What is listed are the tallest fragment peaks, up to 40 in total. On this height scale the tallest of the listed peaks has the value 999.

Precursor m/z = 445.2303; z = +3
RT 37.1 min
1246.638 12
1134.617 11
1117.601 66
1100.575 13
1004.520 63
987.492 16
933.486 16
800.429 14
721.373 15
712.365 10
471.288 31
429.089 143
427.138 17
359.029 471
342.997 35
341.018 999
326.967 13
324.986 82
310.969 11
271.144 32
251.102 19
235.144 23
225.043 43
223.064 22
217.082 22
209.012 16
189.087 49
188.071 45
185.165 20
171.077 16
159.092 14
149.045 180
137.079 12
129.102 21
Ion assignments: 933.49 (y8), 1004.52 (y9 +A), 1117.60 (y10 +I), 1246.64 (y11 +E), 217.08 (b2 +SE), 987.49 (y9-17), 1100.58 (y10-17), 189.09 (a2), 159.09 (W immonium)
Hits:
- SEIAGEKKSAQW [90%]
Mods: none | Chemical formula: C58H92N16O20 | Share of listed intensity explained: 11% | Bond coverage: 4 of 11 | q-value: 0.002 | Protein: MICOS complex subunit MIC60 (IMMT, Q16891) | Location: 263-274 | Species: Homo sapiens | Observed mass: 1332.669 Da | Residues the ladder does not order: G5-W12

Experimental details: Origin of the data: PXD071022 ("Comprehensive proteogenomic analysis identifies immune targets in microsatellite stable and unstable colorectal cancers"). The material is from Homo sapiens. Sample conditions: material: primary tumor tissue (sigmoid colon); clinical group: colon adenocarcinoma; extract: HLA class I peptides (W6/32 immunoprecipitation). No protease digestion was performed before the peptides were measured. What were the spectra measured on? Orbitrap Ascend.